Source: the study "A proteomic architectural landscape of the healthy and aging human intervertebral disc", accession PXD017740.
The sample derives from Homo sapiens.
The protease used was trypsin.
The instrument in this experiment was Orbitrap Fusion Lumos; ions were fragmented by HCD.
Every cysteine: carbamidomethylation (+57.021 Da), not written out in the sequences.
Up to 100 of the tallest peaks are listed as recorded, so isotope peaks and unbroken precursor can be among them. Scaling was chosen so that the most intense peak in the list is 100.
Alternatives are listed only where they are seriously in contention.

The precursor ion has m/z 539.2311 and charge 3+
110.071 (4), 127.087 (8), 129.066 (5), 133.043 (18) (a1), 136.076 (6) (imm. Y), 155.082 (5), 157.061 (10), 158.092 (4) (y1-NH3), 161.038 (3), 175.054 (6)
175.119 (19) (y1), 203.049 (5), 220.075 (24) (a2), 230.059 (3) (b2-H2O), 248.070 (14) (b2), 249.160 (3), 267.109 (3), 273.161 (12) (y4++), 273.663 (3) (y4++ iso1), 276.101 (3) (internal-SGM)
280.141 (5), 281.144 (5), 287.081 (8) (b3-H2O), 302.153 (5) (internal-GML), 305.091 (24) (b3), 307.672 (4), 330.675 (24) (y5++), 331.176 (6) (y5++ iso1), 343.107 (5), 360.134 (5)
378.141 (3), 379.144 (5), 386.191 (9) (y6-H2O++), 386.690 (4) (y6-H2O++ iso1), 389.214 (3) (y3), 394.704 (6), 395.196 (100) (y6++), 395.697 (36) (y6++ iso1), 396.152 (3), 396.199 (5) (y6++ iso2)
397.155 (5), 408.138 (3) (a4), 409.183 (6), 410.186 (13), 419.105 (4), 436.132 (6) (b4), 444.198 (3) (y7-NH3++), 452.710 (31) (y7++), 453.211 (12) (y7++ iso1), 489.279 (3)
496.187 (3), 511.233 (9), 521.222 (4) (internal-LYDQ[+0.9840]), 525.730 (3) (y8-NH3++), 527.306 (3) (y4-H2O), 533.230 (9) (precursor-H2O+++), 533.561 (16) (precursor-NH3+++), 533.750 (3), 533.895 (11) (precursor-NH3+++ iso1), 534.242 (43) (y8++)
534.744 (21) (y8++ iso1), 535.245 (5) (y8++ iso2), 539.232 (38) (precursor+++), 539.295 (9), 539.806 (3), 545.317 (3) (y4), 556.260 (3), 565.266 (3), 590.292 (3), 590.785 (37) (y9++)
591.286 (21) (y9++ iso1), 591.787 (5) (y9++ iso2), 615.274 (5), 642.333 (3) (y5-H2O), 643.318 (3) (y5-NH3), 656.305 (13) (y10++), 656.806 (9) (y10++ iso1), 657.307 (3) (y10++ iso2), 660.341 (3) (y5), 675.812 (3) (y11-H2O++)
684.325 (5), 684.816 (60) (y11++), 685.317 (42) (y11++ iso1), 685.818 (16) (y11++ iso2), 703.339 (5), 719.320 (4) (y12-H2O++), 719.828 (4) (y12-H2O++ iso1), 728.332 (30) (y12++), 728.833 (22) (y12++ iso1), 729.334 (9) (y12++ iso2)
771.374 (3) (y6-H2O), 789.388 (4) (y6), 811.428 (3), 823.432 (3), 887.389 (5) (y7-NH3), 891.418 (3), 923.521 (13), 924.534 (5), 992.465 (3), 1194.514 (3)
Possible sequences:
#1 CSGMLYDQ[+0.9840]DRVDR - 0.99
Molecular formula: C64H102N20O25S2 | Theoretical neutral mass: 1614.6766 Da | Error: -3.2 ppm | Share of listed intensity explained: 80% | Backbone bonds with an ion: 11 of 12 | Source protein: Cartilage intermediate layer protein 1 (CILP, O75339) | Location: 1010-1022 | Protein's organism: Homo sapiens | Order not fixed by the main ion series: V11-D12